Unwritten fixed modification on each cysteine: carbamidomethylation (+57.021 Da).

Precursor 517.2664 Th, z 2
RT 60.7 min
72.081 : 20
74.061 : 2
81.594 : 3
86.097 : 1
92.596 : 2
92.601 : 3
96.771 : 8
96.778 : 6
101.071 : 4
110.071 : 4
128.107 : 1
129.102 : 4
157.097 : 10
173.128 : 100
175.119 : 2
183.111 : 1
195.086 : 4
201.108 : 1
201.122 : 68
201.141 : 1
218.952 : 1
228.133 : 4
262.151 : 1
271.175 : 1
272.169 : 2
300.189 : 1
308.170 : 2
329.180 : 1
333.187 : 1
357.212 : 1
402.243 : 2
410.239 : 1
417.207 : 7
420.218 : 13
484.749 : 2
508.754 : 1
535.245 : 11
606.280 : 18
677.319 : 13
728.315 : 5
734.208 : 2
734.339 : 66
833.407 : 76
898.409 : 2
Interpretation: TVVGAADSASR
Match confidence: 99%
Modifications: none
Chemical formula: C41H72N14O17
Calculated monoisotopic mass: 1032.5200 Da
Intensity explained: 88%
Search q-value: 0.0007
Neutral mass: 1032.518 Da
Cleavage: one end was not made by the enzyme
Order not shown by the fragments: T1-V2
Fragment annotation:
Imm-V: 72.081
a1: 74.061
internal-VG-28: 129.102
internal-VG: 157.097
a2: 173.128
y1: 175.119
b2-18: 183.111
b2: 201.122
internal-VGA: 228.133
y2: 262.151
b3: 300.189
y3: 333.187
b4: 357.212
b5-18: 410.239
y9^2+: 417.207
y4: 420.218
precursor-17^2+: 508.754
y5: 535.245
y6: 606.280
y7: 677.319
y8: 734.339
y9: 833.407

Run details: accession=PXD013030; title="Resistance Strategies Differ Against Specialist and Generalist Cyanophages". Recorded for this sample: organism: Synechococcus; treatment: cyanophage infection. Digest: trypsin. Fragmentation by HCD; spectra measured on Q Exactive.